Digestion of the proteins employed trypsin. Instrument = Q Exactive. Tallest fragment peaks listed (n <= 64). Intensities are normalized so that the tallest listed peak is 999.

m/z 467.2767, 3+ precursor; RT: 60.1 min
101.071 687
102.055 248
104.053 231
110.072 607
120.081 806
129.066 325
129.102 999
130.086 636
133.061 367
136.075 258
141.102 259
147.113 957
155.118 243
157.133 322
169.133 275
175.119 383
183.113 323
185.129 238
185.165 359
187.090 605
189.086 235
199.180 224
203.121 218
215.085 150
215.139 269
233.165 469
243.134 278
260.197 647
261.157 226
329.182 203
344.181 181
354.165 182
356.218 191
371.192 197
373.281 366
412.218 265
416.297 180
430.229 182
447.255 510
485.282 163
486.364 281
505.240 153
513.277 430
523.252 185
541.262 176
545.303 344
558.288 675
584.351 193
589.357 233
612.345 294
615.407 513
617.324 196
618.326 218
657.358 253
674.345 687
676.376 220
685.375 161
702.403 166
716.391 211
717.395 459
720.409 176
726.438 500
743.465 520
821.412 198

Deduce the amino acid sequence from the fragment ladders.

From precursor m/z 467.2767 and charge 3+, the neutral mass comes to 1398.808 Da.

Series: y; read from: C-terminus; start: water plus a proton (19.018):
y1 147.113: +128.095 = K
y2 260.197: +113.084 = L/I
y3 373.281: +113.084 = L/I
y4 486.364: +113.083 = L/I
y5 615.407: +129.043 = E
y6 743.465: +128.058 = Q
Subtracting the last y ion from MH+: 656.35 = an unassigned stretch

b series, read from the N-terminus, starting from a proton (1.007):
b? 329.182: +328.175 = an unassigned stretch
b? 430.229: +101.047 = T
b? 558.288: +128.059 = Q
b? 657.358: +99.070 = V

That gives <gap 328.175>TQVQELLLK; these steps do not settle the rest. Leu and Ile weigh the same, so both are written L.

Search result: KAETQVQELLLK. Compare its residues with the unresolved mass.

Gap 328.175 -> KAE (328.175)
The whole peptide comes to 1398.808 Da, against 1398.808 measured.

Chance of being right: 0.99
Labelled peaks: [(147.113, "y1"), (260.197, "y2"), (373.281, "y3"), (486.364, "y4"), (615.407, "y5"), (743.465, "y6"), (329.182, "b3"), (430.229, "b4"), (558.288, "b5"), (657.358, "b6"), (129.102, "y1-H2O"), (130.086, "y1-NH3"), (726.438, "y6-NH3"), (183.113, "b2-NH3"), (412.218, "b4-H2O"), (541.262, "b5-NH3"), (356.218, "internal ELL"), (371.192, "internal QEL"), (101.071, "Q immonium"), (102.055, "E immonium")]